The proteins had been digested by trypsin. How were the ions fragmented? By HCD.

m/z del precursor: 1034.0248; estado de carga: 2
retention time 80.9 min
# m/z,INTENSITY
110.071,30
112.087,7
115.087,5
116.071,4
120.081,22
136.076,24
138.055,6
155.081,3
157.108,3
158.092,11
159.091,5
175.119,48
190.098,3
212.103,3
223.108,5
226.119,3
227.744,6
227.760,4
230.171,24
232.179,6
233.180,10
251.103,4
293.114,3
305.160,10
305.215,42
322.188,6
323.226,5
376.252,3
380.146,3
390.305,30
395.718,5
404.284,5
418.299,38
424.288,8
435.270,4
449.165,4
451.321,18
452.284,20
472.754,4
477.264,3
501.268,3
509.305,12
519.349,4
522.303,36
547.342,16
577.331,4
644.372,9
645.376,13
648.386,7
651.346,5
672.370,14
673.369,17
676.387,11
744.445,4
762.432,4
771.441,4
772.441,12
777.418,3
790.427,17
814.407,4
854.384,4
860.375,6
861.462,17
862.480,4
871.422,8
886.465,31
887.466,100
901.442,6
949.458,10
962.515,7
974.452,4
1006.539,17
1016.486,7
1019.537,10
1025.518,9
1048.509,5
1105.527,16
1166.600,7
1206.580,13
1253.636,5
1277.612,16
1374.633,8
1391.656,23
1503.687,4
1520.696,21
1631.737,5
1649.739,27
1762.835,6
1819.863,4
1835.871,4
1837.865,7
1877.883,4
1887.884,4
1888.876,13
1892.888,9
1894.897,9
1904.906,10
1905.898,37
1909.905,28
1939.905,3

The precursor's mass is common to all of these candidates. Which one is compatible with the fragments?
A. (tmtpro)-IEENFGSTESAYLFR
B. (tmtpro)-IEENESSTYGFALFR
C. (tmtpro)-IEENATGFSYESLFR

Answer: C
Tally of matched b and y ions: 12 for A, 12 for B and 23 for C.

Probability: 99%
Peak identities:
m/z 175.119: y1
m/z 305.215: whole tag
m/z 418.299: b1
m/z 522.303: y4
m/z 390.305: a1
m/z 1649.739: y14
m/z 136.076: imm Y
m/z 1391.656: y12
m/z 120.081: imm F
m/z 1520.696: y13
m/z 790.427: b4
m/z 861.462: b5
m/z 547.342: b2
m/z 1105.527: y9
m/z 1277.612: y11
m/z 1206.580: y10
m/z 676.387: b3
m/z 158.092: y1-NH3
m/z 1019.537: b7
m/z 305.160: y2-NH3
m/z 1025.518: prec-NH3++
m/z 1374.633: y12-NH3
m/z 1166.600: b8
m/z 962.515: b6
m/z 648.386: a3
m/z 112.087: imm R-NH3
m/z 901.442: y7
m/z 322.188: y2
m/z 1048.509: y8
m/z 223.108: int(SY-CO)
m/z 1631.737: y14-H2O
m/z 1253.636: b9
m/z 651.346: y5
m/z 814.407: y6
m/z 435.270: y3
m/z 1503.687: y13-NH3
m/z 251.103: int(SY)
m/z 762.432: a4
m/z 519.349: a2
m/z 380.146: int(SYE)
m/z 157.108: y1-H2O
m/z 293.114: int(YE)